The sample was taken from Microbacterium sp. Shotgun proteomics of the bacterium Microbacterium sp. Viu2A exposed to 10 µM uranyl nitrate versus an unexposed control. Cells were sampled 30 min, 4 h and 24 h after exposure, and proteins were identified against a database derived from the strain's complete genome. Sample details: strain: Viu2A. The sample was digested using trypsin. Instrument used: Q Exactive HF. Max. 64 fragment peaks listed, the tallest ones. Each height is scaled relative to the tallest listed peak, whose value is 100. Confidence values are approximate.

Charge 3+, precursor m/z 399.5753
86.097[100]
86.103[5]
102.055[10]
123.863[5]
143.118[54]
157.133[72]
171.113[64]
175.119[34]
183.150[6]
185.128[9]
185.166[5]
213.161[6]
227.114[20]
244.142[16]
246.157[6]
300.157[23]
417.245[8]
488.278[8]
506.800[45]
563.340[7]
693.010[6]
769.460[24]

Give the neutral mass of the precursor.
Mass (neutral) 1195.704 Da, computed as (m/z − 1.00728) × 3.

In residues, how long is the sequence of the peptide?
Length: 11 residues.

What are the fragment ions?
86.097: L/I immonium
102.055: E immonium
157.133: a2
175.119: y1
185.128: b2
244.142: int(SR)
417.245: y3
488.278: y4
506.800: y9^2
563.340: y10^2
769.460: y7

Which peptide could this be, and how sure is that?
ALSRPLAALER
Probability: 0.99

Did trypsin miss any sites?
It has none.

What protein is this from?
indole-3-glycerol-phosphate synthase (trpC1, A0A4Y4B577, Microbacterium maritypicum), residues 18 to 28; it is shared, with other genes numbering 1.